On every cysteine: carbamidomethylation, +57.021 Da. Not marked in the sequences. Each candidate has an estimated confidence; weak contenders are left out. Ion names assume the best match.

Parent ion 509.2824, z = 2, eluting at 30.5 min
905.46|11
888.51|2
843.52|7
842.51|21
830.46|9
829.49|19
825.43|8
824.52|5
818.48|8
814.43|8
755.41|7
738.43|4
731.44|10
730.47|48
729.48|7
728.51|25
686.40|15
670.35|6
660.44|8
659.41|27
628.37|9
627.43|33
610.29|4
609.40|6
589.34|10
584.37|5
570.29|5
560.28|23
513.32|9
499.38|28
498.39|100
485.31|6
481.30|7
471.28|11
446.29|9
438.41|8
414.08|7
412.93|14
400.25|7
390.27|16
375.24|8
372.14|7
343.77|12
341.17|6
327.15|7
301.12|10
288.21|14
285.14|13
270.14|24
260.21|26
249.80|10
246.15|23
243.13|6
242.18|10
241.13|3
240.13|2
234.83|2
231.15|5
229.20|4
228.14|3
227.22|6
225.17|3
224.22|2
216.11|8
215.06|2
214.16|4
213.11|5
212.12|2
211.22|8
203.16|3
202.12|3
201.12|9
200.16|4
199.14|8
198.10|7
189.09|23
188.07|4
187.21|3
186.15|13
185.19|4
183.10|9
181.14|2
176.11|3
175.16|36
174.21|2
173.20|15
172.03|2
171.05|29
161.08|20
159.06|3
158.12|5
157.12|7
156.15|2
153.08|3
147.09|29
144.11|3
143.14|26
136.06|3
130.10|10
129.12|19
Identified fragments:
y1 +K: 147.09
y3 +DL: 375.24
y4 +A: 446.29
y5 +N: 560.28
y6 +V: 659.41
y7 +A: 730.47
y8 +V: 829.49
b2 +ST: 189.09
b3 +V: 288.21
y1-H2O: 129.12
y2-H2O: 242.18
b2-H2O: 171.05
b3-H2O: 270.14
b4-H2O: 341.17
a2: 161.08
y2 or a3: 260.21
y6 13C: 660.44
y7 13C: 731.44
y8 13C: 830.46
Candidate peptides:
- STVAVNADLK [0.99]
Modifications: none; Molecular formula: C43H76N12O16; Cleavages seen: 7 of 9; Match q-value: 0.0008; Observed mass: 1016.550 Da; Residues the ladder does not order: S1-T2, D8-L9

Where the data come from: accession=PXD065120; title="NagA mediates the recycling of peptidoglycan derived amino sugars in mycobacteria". Source organism: Mycolicibacterium smegmatis. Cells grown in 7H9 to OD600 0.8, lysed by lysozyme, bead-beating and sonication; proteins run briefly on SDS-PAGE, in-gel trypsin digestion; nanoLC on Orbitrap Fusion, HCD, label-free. Sample details: material: whole cells; medium: Middlebrook 7H9; time: mid-exponential phase (OD600 0.8); genotype: wild type. Digested with trypsin. Mass spectrometer used: Orbitrap Fusion. Fragment tolerance: 0.5 m/z.